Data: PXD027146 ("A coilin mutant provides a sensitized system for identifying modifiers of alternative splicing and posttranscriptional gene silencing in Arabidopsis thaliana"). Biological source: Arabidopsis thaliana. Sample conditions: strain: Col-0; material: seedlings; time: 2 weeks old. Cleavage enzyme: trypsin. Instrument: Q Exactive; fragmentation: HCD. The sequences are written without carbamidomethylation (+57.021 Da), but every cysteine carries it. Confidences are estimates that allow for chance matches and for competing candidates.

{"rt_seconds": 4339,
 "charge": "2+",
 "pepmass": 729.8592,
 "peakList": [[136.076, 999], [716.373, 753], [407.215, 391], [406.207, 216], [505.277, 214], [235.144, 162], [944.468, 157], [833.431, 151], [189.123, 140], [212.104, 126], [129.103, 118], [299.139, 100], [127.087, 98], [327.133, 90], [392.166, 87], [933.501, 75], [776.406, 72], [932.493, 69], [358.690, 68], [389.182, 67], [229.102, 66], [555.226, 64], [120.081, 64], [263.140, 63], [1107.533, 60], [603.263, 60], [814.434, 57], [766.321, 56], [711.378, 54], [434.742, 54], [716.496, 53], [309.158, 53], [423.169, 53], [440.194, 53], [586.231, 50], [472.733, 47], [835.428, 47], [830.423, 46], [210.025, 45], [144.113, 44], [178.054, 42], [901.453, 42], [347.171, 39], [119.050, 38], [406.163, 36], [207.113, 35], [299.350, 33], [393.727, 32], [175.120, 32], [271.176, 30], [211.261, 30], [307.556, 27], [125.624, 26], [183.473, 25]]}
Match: (carb)-SFKVPNPMYYVA 90%
Mods: carbamylation on the N-terminus | Precursor mass error: +1.7 ppm | Intensity explained: 73% | Residues the ladder does not order: S1-K3, P5-N6, V11-A12
Fragment matches: {"immonium Y": 136.08, "b6": 716.37, "b7^2+": 407.22, "b3": 406.21, "b4": 505.28, "int(YV-28)": 235.14, "b8": 944.47, "y2": 189.12, "int(PN)": 212.10, "int(YY-28)": 299.14, "int(YY)": 327.13, "int(PMY)": 392.17, "b6^2+": 358.69, "b3-17": 389.18, "int(PM)": 229.10, "int(PMYY)": 555.23, "immonium F": 120.08, "int(YV)": 263.14, "b9": 1107.53, "int(PNPMY)": 603.26, "int(PNPMYY)": 766.32, "int(PNP)": 309.16, "int(PNPM)": 440.19, "b8^2+": 472.73}